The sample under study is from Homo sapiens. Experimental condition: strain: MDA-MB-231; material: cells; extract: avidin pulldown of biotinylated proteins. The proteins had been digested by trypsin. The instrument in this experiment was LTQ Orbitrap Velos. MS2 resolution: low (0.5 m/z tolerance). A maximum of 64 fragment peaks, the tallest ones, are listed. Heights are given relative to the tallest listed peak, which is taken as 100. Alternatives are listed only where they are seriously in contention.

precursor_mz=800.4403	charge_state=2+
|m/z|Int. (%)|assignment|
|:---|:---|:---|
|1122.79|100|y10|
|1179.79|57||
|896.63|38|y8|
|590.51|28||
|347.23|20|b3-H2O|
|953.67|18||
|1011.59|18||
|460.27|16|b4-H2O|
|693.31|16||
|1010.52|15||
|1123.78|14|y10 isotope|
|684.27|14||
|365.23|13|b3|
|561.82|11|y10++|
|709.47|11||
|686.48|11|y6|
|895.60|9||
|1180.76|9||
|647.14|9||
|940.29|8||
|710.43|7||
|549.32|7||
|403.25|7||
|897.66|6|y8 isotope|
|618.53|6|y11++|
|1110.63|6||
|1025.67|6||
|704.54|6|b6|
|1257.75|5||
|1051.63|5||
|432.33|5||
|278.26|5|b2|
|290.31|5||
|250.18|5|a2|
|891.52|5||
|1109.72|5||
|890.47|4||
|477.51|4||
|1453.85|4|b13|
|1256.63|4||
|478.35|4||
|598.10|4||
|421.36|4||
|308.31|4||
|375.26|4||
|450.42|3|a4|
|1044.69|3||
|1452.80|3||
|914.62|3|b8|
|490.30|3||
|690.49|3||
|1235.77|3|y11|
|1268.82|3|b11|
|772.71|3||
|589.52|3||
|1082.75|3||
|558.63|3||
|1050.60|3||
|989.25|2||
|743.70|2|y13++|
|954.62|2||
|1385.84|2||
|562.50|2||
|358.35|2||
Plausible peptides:
#1 (cam)-GYSLPEPIQLLNAK, more likely than not, 70%
Observed mass: 1598.866 Da